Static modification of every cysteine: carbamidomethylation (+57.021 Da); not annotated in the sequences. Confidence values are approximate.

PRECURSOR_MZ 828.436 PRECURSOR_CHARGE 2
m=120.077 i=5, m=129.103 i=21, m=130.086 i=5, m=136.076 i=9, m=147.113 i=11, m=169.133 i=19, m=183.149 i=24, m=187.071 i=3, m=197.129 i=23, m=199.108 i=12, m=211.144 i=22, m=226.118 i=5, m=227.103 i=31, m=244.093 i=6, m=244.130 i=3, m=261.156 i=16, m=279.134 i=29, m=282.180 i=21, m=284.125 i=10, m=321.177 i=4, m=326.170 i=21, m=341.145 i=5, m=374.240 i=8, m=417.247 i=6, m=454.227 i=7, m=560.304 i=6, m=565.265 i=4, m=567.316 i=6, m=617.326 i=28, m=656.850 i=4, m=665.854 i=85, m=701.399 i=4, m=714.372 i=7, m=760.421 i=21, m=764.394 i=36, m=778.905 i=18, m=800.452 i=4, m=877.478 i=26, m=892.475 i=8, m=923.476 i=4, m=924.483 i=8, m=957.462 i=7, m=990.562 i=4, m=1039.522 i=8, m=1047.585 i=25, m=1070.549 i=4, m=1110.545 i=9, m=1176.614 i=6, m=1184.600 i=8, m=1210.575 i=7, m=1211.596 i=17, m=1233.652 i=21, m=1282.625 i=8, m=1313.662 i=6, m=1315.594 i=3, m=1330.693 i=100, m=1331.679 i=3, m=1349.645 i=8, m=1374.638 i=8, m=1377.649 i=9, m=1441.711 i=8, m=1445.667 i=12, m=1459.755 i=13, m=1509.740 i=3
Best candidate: VPEPGEGLLFGGELNK - 99%
Mods: none
Matched intensity: 67%
Bonds covered: 14 of 15
Order taken from the database: G12-E13
Matched peaks: 1330.693: y13+, 665.854: y13++, 764.394: y7+, 227.103: int PE, 617.326: y6+, 877.478: y8+, 1047.585: y10+, 197.129: b2+, 1233.652: y12+, 129.103: y1-H2O+, 326.170: b3+, 169.133: a2+, 778.905: y15++, 261.156: y2+, 1459.755: y14+, 199.108: int PE-CO, 147.113: y1+, 284.125: int EPG, 892.475: b9+, 374.240: y3+, 1282.625: b13+, 454.227: int PGEGL, 1313.662: y13-NH3+, 567.316: int PGEGLL, 560.304: y5+, 244.093: int GEG, 1176.614: y11+, 130.086: y1-NH3+, 341.145: int PGEG, 656.850: y13-H2O++, 990.562: y9+, 244.130: y2-NH3+, 187.071: int GE

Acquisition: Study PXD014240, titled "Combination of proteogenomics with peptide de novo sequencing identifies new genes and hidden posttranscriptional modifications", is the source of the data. The sample was obtained from Sordaria macrospora. Recorded for this sample: strain: R19027 (wild type); genotype: wild type; genome: PRJNA391581; material: mycelium; time: 7 days; medium: BMM liquid medium; method: trypsin digestion, pH 8. Digestion was done with trypsin.